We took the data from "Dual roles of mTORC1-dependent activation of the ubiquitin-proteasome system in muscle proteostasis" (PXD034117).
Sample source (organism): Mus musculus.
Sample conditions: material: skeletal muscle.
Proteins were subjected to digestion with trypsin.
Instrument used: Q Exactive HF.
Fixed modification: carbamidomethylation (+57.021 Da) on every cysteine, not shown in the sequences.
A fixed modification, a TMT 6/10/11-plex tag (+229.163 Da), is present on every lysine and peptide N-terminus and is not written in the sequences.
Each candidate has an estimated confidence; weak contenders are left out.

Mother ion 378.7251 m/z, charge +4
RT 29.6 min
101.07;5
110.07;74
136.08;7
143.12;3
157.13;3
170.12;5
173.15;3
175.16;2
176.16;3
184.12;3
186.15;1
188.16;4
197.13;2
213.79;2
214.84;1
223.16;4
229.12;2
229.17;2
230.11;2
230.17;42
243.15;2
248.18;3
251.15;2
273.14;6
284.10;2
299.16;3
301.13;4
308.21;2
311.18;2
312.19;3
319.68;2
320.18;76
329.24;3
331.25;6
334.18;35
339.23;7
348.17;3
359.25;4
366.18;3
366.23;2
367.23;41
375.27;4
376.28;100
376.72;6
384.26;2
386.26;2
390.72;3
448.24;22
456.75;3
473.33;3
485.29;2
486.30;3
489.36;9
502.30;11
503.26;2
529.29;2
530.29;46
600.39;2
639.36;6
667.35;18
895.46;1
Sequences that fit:
* HYHIDQLK, 0.99
Intensity explained: 74%; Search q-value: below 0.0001; Source protein: Obscurin (Obscn, A2AAJ9); Measured neutral mass: 1510.871 Da
Fragment assignments:
  101.07 imm. Q
  110.07 imm. H
  136.08 imm. Y
  184.12 b1 2+
  223.16 internal HI-CO
  229.12 internal ID
  230.17 tag ion
  251.15 internal HI
  273.14 internal YH-CO
  299.16 b5 3+
  301.13 internal YH
  334.18 b3 2+
  339.23 a1
  359.25 y1-NH3
  366.18 internal HID
  367.23 b1
  376.28 y1
  390.72 b4 2+
  448.24 b5 2+
  489.36 y2
  502.30 a2
  503.26 b6-H2O 2+
  530.29 b2
  600.39 y3-NH3
  639.36 a3
  667.35 b3
  895.46 b5